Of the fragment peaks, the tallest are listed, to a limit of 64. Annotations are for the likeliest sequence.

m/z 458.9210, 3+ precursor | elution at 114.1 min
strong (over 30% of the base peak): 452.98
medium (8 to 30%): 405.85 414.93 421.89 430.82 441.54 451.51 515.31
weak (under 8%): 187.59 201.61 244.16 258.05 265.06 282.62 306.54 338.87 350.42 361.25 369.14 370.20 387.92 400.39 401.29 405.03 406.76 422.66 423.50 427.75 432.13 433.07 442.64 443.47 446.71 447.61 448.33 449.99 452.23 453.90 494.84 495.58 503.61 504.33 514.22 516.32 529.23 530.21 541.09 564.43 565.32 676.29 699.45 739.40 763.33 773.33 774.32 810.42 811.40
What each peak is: [(452.98, "parent-18^3"), (421.89, "y_7-18^2"), (515.31, "b_2"), (430.82, "y_7^2"), (414.93, "b_5-18^2"), (369.14, "y_3"), (529.23, "y_4"), (516.32, "b_2 isotope"), (494.84, "b_6-18^2"), (338.87, "y_5^2"), (350.42, "b_4^2"), (530.21, "y_4 isotope")]
First choice: (tmtpro)-PLPSFC(cam)PPR, near certain
Formula: C57[13C]7H100N14[15N]2O15S
Calculated mass: 1373.7450 Da
Intensity explained: 57%
Backbone bonds with an ion: 4 of 8
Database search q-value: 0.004
From protein: Keratinocyte proline-rich protein (KPRP, Q5T749)
Residues: 378-386
Taxon: Homo sapiens
Measured neutral mass: 1373.741 Da
Order not shown by the fragments: P1-L2, P3-S4, P7-R9

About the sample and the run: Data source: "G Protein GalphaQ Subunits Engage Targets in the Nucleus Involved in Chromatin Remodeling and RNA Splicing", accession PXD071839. Species: Homo sapiens. Recorded for this sample: strain: HEK293A; material: cells; extract: streptavidin pulldown of biotinylated proteins; multiplexed conditions: Galphaq(Q209L)-TurboID, Galphaq(wild type)-TurboID, TurboID-CaaX control. Digestion enzyme: trypsin. Setup: Orbitrap Fusion, CID. The fragment scans are low resolution (about ±0.5 m/z).